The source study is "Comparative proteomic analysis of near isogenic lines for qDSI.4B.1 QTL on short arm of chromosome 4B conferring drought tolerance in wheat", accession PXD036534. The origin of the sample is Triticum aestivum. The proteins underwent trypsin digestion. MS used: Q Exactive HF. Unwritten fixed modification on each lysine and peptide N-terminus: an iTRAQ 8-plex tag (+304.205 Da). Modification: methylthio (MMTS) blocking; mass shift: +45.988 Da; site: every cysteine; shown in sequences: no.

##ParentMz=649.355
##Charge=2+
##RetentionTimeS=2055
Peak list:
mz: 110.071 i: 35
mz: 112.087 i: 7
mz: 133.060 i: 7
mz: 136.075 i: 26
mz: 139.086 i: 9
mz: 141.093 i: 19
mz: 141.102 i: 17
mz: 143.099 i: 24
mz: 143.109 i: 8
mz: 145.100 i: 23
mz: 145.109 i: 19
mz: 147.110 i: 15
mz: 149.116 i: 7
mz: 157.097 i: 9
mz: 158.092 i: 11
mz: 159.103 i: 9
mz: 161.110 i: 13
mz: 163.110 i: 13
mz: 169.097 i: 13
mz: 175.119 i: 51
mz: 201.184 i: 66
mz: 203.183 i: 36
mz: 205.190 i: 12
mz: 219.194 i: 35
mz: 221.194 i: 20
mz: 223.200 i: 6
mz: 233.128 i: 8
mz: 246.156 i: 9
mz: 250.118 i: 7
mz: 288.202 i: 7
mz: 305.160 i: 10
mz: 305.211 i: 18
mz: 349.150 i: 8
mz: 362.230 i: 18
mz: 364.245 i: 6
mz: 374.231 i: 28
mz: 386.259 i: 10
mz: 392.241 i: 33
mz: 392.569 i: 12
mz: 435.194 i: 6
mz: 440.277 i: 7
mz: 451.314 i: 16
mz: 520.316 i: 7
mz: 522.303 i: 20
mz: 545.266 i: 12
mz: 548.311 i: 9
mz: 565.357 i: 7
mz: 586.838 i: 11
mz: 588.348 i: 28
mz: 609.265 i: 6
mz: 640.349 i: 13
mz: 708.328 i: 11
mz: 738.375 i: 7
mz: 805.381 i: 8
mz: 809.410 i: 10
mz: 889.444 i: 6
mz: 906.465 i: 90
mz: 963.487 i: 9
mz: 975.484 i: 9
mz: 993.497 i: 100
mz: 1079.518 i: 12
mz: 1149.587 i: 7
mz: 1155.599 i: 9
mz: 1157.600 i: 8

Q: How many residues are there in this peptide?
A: It contains 9 residues.

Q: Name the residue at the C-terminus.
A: Arginine (R)

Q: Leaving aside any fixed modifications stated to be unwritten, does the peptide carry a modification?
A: No, there is none to report.

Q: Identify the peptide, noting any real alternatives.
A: SPASESLFR
Conf.: 99%

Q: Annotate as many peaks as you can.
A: 112.087 (imm(R-NH3)); 158.092 (y1-NH3+); 175.119 (y1+); 305.160 (y2-NH3+); 305.211 (cleaved tag); 364.245 (a1+); 392.241 (b1+); 522.303 (y4+); 640.349 (parent-H2O++); 738.375 (y6+); 809.410 (y7+); 889.444 (y8-NH3+); 906.465 (y8+)

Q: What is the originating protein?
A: Dipeptidylpeptidase IV N-terminal domain-containing protein (LOC123114213, A0A3B6LW93), residues 383 to 391 (other genes whose proteins hold it: 1).